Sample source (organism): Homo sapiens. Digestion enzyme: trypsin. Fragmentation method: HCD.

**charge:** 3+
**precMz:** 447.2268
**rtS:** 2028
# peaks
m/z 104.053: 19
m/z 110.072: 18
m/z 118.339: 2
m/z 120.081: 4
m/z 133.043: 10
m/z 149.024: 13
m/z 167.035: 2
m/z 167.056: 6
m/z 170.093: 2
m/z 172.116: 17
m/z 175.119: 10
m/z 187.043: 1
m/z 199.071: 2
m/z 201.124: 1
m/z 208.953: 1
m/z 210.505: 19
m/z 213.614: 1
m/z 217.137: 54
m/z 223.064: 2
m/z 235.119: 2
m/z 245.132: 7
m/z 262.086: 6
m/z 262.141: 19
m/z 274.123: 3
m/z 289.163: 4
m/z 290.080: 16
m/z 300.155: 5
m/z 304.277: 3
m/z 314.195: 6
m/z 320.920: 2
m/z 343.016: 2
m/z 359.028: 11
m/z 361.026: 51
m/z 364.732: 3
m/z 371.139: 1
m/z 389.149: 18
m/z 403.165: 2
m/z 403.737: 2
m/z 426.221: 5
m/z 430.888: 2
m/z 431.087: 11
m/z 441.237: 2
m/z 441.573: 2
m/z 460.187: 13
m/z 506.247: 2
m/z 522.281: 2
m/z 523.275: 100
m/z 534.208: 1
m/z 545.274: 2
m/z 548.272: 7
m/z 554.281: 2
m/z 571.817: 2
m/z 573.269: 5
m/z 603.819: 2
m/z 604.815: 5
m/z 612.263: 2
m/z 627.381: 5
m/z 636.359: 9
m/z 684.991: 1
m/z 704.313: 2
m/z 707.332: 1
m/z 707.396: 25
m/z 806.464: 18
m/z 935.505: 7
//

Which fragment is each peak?
104.053: immonium M
110.072: immonium H
133.043: immonium C(cam)
175.119: y1+
213.614: y3++
217.137: a2+
235.119: int PH
245.132: b2+
262.086: int C[+57.0215]E-CO
262.141: y4++
274.123: int LC[+57.0215]
289.163: y2+
290.080: int C[+57.0215]E
300.155: int EVA
371.139: int C[+57.0215]EV-H2O
389.149: int C[+57.0215]EV
403.165: int LC[+57.0215]E
403.737: y7++
426.221: y3+
460.187: int C[+57.0215]EVA
506.247: y4-NH3+
523.275: y4+
534.208: b4+
548.272: y9++
604.815: y10++
636.359: y5+
704.313: b6+
707.396: y6+
806.464: y7+
935.505: y8+

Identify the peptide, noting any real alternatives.
MLC[+57.0215]EVAIPHNR, 0.99

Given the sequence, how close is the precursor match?
Against the calculated m/z of 447.2252, the error is +3.7 ppm.

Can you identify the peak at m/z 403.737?
At m/z 403.737 the ion is y7++, which denotes the last 7 residues (VAIPHNR), charge 2+.